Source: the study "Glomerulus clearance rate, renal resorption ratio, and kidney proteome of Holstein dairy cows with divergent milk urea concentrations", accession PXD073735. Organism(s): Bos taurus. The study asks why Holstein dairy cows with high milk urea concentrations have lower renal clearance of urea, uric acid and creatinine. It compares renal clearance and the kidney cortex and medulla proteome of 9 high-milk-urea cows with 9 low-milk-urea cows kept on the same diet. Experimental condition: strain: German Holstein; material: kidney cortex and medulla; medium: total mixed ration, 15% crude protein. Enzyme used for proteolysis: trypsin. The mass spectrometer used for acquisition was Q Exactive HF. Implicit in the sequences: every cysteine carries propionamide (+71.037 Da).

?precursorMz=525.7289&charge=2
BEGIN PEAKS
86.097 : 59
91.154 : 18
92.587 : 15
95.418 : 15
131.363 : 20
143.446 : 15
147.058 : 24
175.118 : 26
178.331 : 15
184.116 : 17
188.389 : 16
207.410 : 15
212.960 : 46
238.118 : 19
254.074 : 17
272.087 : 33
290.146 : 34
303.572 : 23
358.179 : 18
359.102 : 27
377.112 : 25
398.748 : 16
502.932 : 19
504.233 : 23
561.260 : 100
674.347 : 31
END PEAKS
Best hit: DSCIGVDDR 0.99
Chemical formula: C40H67N13O18S; Share of listed intensity explained: 47%; Precursor neutral mass: 1049.443 Da
Fragment ions:
BEGIN PEAKS
86.097 : 59 [immonium L/I]
91.154 : 18 [none]
92.587 : 15 [none]
95.418 : 15 [none]
131.363 : 20 [none]
143.446 : 15 [none]
147.058 : 24 [none]
175.118 : 26 [y1]
178.331 : 15 [none]
184.116 : 17 [none]
188.389 : 16 [none]
207.410 : 15 [none]
212.960 : 46 [none]
238.118 : 19 [none]
254.074 : 17 [none]
272.087 : 33 [none]
290.146 : 34 [y2]
303.572 : 23 [none]
358.179 : 18 [none]
359.102 : 27 [b3-H2O]
377.112 : 25 [b3]
398.748 : 16 [none]
502.932 : 19 [none]
504.233 : 23 [y4]
561.260 : 100 [y5]
674.347 : 31 [y6]
END PEAKS